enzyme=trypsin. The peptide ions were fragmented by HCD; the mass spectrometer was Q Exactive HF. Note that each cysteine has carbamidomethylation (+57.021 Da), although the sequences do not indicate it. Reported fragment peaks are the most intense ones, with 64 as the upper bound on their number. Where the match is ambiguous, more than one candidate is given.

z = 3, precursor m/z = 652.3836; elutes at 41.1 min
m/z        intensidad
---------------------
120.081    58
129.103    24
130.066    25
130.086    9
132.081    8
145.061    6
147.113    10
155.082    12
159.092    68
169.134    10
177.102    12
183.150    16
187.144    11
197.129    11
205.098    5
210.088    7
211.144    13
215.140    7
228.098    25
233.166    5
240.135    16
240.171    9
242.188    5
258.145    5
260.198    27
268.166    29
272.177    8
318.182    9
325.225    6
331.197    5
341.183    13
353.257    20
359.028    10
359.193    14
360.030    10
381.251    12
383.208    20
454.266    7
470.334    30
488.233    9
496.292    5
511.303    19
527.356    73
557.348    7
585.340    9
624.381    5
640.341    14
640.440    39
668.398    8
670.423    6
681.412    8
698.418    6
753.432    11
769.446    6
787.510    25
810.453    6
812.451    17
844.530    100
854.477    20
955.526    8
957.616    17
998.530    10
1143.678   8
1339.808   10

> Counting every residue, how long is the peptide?
17 residues in total.

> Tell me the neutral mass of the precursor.
Neutral mass = 3 × (m/z − 1.00728) = 1954.129 Da.

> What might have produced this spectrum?
[+43.0058]-TTIEKPVWLGFLGPIIK
Estimated probability: 90%

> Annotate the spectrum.
120.081 → imm(F)
129.103 → y(1)-18
130.086 → y(1)-17
145.061 → b(1)
147.113 → y(1)
155.082 → internal-GP
159.092 → imm(W)
169.134 → internal-PV-28
177.102 → internal-GF-28
183.150 → internal-PI-28
187.144 → y(3)^2
197.129 → internal-PV
205.098 → internal-GF
211.144 → internal-PI
215.140 → internal-TI
228.098 → b(2)-18
240.135 → internal-EK-18
242.188 → y(2)-18
258.145 → internal-EK
260.198 → y(2)
268.166 → internal-LGP
318.182 → internal-LGF
325.225 → internal-KPV
331.197 → a(3)
341.183 → b(3)-18
359.193 → b(3)
381.251 → internal-LGPI
383.208 → internal-PVW
454.266 → internal-EKPV
470.334 → y(4)
488.233 → b(4)
496.292 → internal-PVWL
511.303 → internal-KPVW
527.356 → y(5)
640.440 → y(6)
787.510 → y(7)
812.451 → b(7)
844.530 → y(8)
957.616 → y(9)
998.530 → b(8)
1339.808 → y(12)

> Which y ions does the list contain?
y1, y2, y3, y4, y5, y6, y7, y8, y9 and y12.